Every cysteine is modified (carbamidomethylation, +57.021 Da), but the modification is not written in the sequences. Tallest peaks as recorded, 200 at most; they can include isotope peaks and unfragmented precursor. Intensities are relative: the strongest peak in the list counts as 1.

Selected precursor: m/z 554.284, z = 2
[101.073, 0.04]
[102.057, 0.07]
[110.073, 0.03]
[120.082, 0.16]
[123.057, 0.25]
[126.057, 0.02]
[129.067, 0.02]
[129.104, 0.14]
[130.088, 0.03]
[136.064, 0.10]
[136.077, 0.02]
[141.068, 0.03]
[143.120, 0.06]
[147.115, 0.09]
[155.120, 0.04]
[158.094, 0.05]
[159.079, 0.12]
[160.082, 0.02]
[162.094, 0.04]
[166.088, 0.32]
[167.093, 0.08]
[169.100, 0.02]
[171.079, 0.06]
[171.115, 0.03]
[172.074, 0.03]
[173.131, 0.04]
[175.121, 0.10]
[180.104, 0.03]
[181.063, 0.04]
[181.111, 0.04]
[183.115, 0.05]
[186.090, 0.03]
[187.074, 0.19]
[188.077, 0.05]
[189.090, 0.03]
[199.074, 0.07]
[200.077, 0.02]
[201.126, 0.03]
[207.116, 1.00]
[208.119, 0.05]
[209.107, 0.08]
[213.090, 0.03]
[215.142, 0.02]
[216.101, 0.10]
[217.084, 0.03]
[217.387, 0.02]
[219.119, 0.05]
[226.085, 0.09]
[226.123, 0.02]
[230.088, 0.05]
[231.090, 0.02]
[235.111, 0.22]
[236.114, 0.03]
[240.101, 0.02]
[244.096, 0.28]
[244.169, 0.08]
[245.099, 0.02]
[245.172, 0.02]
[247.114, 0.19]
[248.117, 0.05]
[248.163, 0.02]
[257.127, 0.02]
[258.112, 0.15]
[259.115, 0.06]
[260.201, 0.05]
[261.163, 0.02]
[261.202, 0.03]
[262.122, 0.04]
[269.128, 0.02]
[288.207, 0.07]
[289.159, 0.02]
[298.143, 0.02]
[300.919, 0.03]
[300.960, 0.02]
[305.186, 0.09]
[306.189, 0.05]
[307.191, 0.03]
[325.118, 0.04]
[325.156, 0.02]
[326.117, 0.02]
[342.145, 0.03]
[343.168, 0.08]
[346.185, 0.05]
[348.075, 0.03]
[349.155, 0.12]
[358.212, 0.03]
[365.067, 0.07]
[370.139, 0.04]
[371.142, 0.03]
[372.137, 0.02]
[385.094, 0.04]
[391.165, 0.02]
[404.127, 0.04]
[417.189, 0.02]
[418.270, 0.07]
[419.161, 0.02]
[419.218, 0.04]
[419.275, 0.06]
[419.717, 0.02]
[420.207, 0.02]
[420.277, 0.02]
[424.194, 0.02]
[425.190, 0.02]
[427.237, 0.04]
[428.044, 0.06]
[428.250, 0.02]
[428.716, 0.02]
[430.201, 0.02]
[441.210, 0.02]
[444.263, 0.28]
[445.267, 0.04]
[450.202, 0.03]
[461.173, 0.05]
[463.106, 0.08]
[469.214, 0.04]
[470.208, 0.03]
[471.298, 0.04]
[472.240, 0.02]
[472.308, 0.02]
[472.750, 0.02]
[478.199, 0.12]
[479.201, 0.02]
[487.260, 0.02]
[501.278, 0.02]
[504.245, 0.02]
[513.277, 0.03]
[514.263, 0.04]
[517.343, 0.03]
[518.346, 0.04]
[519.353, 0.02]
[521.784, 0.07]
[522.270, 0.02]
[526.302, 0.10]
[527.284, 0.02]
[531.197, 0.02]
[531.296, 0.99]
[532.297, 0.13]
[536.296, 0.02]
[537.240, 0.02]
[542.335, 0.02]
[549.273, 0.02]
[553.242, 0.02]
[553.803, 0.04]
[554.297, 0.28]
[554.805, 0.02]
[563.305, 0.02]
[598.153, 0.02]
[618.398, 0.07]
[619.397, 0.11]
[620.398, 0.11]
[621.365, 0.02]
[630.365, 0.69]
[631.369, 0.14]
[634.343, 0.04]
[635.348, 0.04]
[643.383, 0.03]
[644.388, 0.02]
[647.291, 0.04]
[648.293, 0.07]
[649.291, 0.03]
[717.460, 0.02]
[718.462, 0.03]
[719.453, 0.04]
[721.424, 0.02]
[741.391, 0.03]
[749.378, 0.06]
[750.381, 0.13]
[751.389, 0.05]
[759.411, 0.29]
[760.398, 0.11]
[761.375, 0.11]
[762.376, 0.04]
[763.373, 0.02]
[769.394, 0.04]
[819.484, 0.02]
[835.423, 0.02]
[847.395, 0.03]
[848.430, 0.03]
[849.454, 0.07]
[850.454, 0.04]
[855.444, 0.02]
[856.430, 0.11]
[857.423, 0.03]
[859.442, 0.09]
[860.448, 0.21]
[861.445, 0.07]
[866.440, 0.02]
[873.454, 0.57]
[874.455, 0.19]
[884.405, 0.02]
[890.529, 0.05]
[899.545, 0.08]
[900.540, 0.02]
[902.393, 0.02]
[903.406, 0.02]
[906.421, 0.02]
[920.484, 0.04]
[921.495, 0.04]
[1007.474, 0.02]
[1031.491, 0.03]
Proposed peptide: SFNEVSPTAR (firm)
Chemical formula: C47H74N14O17
Cleavages seen: 6 of 9
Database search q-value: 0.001
Protein: GNAT family N-acetyltransferase (RAK27_01105, A0AAW9JL34)
Order taken from the database: S1-F2, P7-A9
Assignments: 207.116 (a2) | 531.296 (y5) | 630.365 (y6) | 873.454 (y8) | 759.411 (y7) | 244.096 (internal NE) | 444.263 (y4) | 235.111 (b2) | 874.455 (y8 isotope) | 120.082 (immonium F) | 631.369 (y6 isotope) | 532.297 (y5 isotope) | 349.155 (b3) | 478.199 (b4) | 856.430 (y8-17) | 175.121 (y1) | 216.101 (internal NE-28) | 226.085 (internal NE-18) | 343.168 (internal NEV) | 102.057 (immonium E) | 208.119 (a2 isotope) | 461.173 (b4-17) | 158.094 (y1-17) | 262.122 (internal FN) | 445.267 (y4 isotope) | 427.237 (y4-17) | 514.263 (y5-17) | 450.202 (a4) | 236.114 (b2 isotope) | 245.099 (internal NE isotope) | 479.201 (b4 isotope) | 428.716 (y8-17^2+) | 391.165 (internal FNE) | 325.156 (internal NEV-18) | 430.201 (internal NEVS) | 855.444 (y8-18)
Probably mixed in: ESGNVTVIGTK, 2+, precursor 552.81. Ions: 147.115 (y1) | 217.084 (b2) | 248.163 (y2) | 305.186 (y3) | 418.270 (y4) | 517.343 (y5) | 717.460 (y7)

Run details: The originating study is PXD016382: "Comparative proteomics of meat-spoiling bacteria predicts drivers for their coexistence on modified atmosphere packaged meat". Sample conditions: material: bacterial cells; medium: meat simulation medium; time: exponential growth phase. The enzyme used for digestion was trypsin. Spectra were acquired by HCD fragmentation; the instrument was Q Exactive HF-X.